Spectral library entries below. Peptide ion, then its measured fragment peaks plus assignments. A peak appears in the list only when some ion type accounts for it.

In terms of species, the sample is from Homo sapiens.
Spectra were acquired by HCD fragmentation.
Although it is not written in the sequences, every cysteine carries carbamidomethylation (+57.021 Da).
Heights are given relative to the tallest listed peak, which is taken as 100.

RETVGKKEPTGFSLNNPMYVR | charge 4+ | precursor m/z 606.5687
120.081	14	imm. F
173.128	9	int(TV-CO)
175.119	13	y1+
201.124	4	int(TV)
274.187	6	y2+
333.175	30	y5++
437.250	31	y3+
455.759	4	b8-H2O++
464.764	11	b8++
486.269	7	b4+
543.289	7	b5+
548.964	5	b15+++
568.291	26	y4+
665.344	100	y5+
665.859	15	b12++
671.383	12	b6+
700.372	14	b13-H2O++
709.376	29	b13++
756.912	5	b14-H2O++
757.407	5	b14-NH3++
765.917	21	b14++
779.386	19	y6+
799.480	6	b7+
814.432	5	b15-NH3++
822.939	35	b15++
871.449	10	b16-NH3++
879.959	12	b16++
893.430	16	y7+
928.521	10	b8+
Estimated probability: 99%

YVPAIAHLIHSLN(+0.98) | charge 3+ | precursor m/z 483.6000
110.072	3	imm. H
136.077	46	imm. Y
141.103	4	int(PA-CO)
169.098	13	int(PA)
173.130	4	int(SL-CO)
201.125	7	int(SL)
225.099	1	int(HS)
235.145	100	a2+
247.131	2	y2+
251.152	1	int(HL)
263.141	26	b2+
282.183	6	int(PAI)
322.189	2	int(IAH)
334.162	2	y3+
353.220	4	int(PAIA)
396.227	34	y11+++
435.274	2	int(IAHL)
471.221	6	y4+
490.282	4	int(PAIAH)
500.783	1	y9-H2O++
509.790	5	y9++
545.309	4	y10++
584.309	3	y5+
584.831	9	y11-H2O++
593.837	86	y11++
603.366	5	int(PAIAHL)
697.387	2	y6+
834.452	5	y7+
905.491	5	y8+
1018.571	3	y9+
Estimated probability: 90%

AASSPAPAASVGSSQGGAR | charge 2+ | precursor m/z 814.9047
115.088	3	a2+
141.103	3	int(PA-CO)
143.082	5	b2+
169.099	5	int(PA)
175.119	3	y1+
212.105	6	b3-H2O+
256.131	5	int(SPA)
299.138	9	b4-H2O+
337.188	7	int(PAPA)
343.166	6	y4-NH3+
396.189	8	b5-H2O+
467.229	5	b6-H2O+
485.239	6	b6+
572.790	68	y13++
656.843	35	y15++
700.356	6	y16++
700.854	6	y16++ iso1
719.339	30	y8+
818.409	17	y9+
905.448	25	y10+
976.488	17	y11+
1047.527	9	y12+
1144.574	100	y13+
1215.603	16	y14+
1312.672	40	y15+
Estimated probability: 99%

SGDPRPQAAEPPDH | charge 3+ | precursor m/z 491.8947
110.071	8	imm. H
117.066	11	a2+
127.050	1	b2-H2O+
145.061	25	b2+
156.076	23	y1+
213.086	1	int(DP)
226.118	1	int(PQ)
233.107	7	y4++
242.076	1	b3-H2O+
254.161	10	int(PR)
260.087	25	b3+
271.102	2	y2+
310.140	8	int(PPD)
350.144	2	y3-H2O+
368.155	15	y3+
369.677	3	b7++
405.196	6	b8++
447.196	7	y4-H2O+
465.208	66	y4+
479.273	7	int(PRPQ)
513.240	2	b5+
550.310	9	int(PRPQA)
559.267	1	y10++
576.240	9	y5-H2O+
594.245	1	y5+
598.795	9	y11-H2O++
607.798	100	y11++
621.347	11	int(PRPQAA)
738.347	1	b7+
809.386	5	b8+
880.422	4	b9+
961.432	4	y9+
1009.478	2	b10+
Estimated probability: 99%

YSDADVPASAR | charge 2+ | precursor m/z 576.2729
136.077	52	imm. Y
158.093	2	y1-NH3+
159.077	3	int(AS)
169.098	2	int(PA)
175.120	8	y1+
187.073	3	int(DA)
203.067	3	int(SD)
223.109	21	a2+
233.093	5	b2-H2O+
246.157	2	y2+
251.104	9	b2+
256.130	2	int(PAS)
274.104	4	int(SDA)
286.141	2	int(ADV)
302.100	7	int(DAD)
316.163	2	y3-NH3+
327.168	2	int(PASA)
333.190	2	y3+
348.121	11	b3-H2O+
366.132	10	b3+
389.132	6	int(SDAD)
404.229	3	y4+
409.176	1	a4+
437.169	2	b4+
483.270	4	y5-H2O+
484.254	8	y5-NH3+
501.281	100	y5+
534.184	3	b5-H2O+
552.197	3	b5+
582.338	2	y6-H2O+
600.350	58	y6+
715.377	26	y7+
786.415	14	y8+
901.442	21	y9+
988.472	10	y10+
Estimated probability: 99%